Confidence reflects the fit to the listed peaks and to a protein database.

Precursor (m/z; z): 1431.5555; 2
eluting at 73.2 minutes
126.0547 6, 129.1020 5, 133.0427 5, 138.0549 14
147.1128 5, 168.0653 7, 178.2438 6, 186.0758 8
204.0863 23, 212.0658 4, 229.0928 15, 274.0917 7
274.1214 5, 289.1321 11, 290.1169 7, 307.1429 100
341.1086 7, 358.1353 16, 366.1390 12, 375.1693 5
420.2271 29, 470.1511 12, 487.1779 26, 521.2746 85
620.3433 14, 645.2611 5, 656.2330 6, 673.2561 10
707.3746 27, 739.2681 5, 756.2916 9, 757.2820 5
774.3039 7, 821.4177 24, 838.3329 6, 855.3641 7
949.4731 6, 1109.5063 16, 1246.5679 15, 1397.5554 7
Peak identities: {"y(1)": 147.1128, "y(2)": 307.1429, "y(3)": 420.2271, "y(4)": 521.2746, "y(5)": 620.3433, "y(6)": 707.3746, "y(7)": 821.4177, "y(8)": 949.4731, "y(9)": 1109.5063, "y(10)": 1246.5679, "y(11)": 1397.5554, "b(2)": 229.0928, "b(3)": 358.1353, "b(4)": 487.1779, "b(5)": 673.2561, "b(6)": 774.3039, "y(1)-H2O": 129.1020, "y(2)-H2O": 289.1321, "y(2)-NH3": 290.1169, "b(2)-NH3": 212.0658, "b(3)-NH3": 341.1086, "b(4)-NH3": 470.1511, "b(5)-NH3": 656.2330, "b(6)-H2O": 756.2916, "b(6)-NH3": 757.2820, "b(7)-H2O": 855.3641, "a(5)": 645.2611, "internal IC[Carbamidomethyl]": 274.1214, "internal TIC[Carbamidomethyl]": 375.1693, "imm. C(cam)": 133.0427}
Leading candidate: NNEEWTVDSC[Carbamidomethyl]TEC[Trioxidation]HC[Carbamidomethyl]QNSVTIC[Carbamidomethyl]K
Estimated probability: 90%
Other contenders: none close
Mods: carbamidomethylation on C10, trioxidation on C13, carbamidomethylation on C15 and carbamidomethylation on C22
Molecular formula: C111H172N34O47S4
Error: -1.1 ppm
Matched intensity: 84%
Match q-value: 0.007
Protein match: Thrombospondin-1 (THBS1, P07996)

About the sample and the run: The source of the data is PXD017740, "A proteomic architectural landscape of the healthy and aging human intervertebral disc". Taxonomy: Homo sapiens. Spatial proteomics of human lumbar intervertebral discs from a young and an aged cadaver, sampling 11 locations (outer and inner annulus fibrosus, nucleus pulposus and transition zone) across three disc levels to build a reference proteome and describe age-related changes. Sample conditions: material: intervertebral disc; extract: 4M guanidine hydrochloride extract, tryptic peptides; fraction: high pH reversed-phase fraction 2. Enzyme used for proteolysis: trypsin. Instrument and fragmentation method: Orbitrap Fusion Lumos, HCD.